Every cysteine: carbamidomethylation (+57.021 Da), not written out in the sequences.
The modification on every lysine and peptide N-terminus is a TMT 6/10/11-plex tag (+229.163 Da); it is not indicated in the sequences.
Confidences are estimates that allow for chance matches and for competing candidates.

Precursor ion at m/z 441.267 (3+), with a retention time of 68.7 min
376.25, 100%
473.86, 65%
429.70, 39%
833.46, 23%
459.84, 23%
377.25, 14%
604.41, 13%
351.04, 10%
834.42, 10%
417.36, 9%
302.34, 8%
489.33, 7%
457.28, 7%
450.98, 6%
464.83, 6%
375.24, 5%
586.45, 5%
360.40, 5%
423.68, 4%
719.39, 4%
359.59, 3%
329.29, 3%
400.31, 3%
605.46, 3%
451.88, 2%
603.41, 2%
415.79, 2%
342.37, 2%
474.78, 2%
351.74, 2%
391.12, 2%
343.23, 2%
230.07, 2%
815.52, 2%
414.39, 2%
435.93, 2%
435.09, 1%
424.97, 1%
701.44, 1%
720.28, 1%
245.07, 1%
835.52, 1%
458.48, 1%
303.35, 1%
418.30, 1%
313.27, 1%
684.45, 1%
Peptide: VAGFDNIK
Estimated confidence: confident, 99%
Chemical formula: C55[13C]8H102N12[15N]2O16 | Bond coverage: 7 of 7 | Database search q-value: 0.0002 | Species: Synechococcus elongatus | Order not shown by the fragments: none
Fragment ions: 376.25 [y1], 489.33 [y2], 603.41 [y3], 302.34 [y3^2], 329.29 [b1], 400.31 [b2], 457.28 [b3], 604.41 [b4], 719.39 [b5], 833.46 [b6], 417.36 [b6^2], 473.86 [b7^2], 464.83 [b7-H2O^2], 377.25 [y1 isotope], 605.46 [b4 isotope], 720.28 [b5 isotope], 834.42 [b6 isotope]

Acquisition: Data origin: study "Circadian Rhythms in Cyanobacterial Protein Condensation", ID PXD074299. Sample organism: Synechococcus elongatus PCC 7942 = FACHB-805. Recorded for this sample: strain: PCC 7942; time: dusk; extract: insoluble pellet fraction. The peptides result from digestion with trypsin. The peptide ions were fragmented by CID; the mass spectrometer was Orbitrap Fusion Lumos. Fragment masses are of low resolution, good to about 0.5 m/z.